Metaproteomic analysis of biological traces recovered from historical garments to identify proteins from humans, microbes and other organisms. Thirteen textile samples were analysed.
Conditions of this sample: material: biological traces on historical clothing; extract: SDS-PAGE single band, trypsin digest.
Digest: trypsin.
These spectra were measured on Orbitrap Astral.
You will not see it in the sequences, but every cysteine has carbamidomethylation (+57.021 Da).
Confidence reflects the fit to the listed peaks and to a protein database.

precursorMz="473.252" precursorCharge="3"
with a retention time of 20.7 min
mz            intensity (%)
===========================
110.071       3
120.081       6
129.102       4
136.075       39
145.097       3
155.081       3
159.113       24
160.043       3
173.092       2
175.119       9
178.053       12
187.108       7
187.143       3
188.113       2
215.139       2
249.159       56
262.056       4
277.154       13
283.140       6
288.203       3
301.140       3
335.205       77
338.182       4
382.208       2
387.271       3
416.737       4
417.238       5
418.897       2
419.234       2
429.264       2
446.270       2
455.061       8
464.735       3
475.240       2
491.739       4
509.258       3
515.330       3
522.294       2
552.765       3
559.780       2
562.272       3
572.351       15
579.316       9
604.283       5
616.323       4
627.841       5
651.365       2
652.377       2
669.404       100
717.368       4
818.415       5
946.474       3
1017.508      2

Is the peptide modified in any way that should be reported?
No, none.

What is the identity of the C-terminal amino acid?
It is arginine (R).

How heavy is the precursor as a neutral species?
1416.734 Da = 3 × (m/z − 1.00728).

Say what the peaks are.
y1 175.119
y2 338.182
y3 475.240
y4 604.283
y5 717.368
y6 818.415
y7 946.474
y8 1017.508
y8++ 509.258
y9++ 559.780
y10++ 616.323
b2 187.108
y7-H2O++ 464.735
a2 159.113
imm(H) 110.071
imm(Y) 136.075

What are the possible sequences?
SVLTAQTIEHYR 99%
Probable second peptide in the scan: IYPGQVLR (2+), giving b2 277.154, y2 288.203, y3 387.271, y4 515.330, y5 572.351, y6 669.404